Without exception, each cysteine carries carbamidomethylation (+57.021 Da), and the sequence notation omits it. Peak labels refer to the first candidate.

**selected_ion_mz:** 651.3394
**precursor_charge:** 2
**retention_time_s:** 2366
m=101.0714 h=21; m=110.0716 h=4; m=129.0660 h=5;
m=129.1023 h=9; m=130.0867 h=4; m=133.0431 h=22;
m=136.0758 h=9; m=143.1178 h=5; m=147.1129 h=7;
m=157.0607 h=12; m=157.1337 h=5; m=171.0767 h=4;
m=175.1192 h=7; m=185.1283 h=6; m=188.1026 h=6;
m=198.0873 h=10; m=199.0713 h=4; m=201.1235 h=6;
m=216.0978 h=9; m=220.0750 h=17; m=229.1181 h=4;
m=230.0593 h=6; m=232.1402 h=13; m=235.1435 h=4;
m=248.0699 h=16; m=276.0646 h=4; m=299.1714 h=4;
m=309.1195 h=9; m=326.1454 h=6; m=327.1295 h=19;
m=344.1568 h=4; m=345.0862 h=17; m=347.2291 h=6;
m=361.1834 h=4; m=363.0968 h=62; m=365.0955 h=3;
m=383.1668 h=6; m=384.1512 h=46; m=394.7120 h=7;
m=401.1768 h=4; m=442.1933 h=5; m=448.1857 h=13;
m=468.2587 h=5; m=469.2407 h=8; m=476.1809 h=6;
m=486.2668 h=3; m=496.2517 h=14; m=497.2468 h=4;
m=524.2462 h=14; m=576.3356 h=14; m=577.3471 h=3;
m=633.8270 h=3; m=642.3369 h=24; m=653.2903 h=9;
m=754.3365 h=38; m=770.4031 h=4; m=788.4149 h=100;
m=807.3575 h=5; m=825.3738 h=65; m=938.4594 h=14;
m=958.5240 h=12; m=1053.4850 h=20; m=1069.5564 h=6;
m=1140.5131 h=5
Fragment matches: 147.1129 y1 +K, 347.2291 y3 +SL, 576.3356 y5 +TQ, 788.4149 y7 +PD, 394.7120 y7++, 958.5240 y9 +GI, 216.0978 b2 +QS, 344.1568 b3 +Q, 401.1768 b4 +G, 129.1023 y1-H2O, 130.0867 y1-NH3, 770.4031 y7-H2O, 1069.5564 y10-NH3, 198.0873 b2-H2O, 199.0713 b2-NH3, 326.1454 b3-H2O, 327.1295 b3-NH3, 383.1668 b4-H2O, 384.1512 b4-NH3, 496.2517 b5-H2O, 101.0714 a1, 188.1026 a2, 642.3369 precursor-H2O++, 201.1235 SL internal, 299.1714 QGI internal, 442.1933 PDTQ internal
Peptide matches:
  QSQGIPDTQSLK, probability 99%
Mods: none
Precursor error: +1.5 ppm
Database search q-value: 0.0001
Measured neutral mass: 1300.664 Da
Order not shown by the fragments: Q1-S2, P6-D7, T8-Q9, S10-L11
Probable co-eluting peptide: CSDIATEYEGR/2 at m/z 650.78, with 175.1192 y1, 232.1402 y2, 248.0699 b2, 361.1834 y3, 363.0968 b3, 476.1809 b4, 524.2462 y4, 653.2903 y5, 754.3365 y6, 825.3738 y7, 938.4594 y8, 1053.4850 y9, 1140.5131 y10

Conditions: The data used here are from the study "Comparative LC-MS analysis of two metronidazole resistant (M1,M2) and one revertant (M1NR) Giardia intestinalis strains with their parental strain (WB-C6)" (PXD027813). Sample origin: Giardia lamblia ATCC 50803. The sample: material: trophozoite cells; medium: TYI-S-33; strain: WB-C6; genotype: parental, metronidazole sensitive. Digestion enzyme: trypsin. For these measurements the instrument was Q Exactive Plus and fragmentation was done by HCD.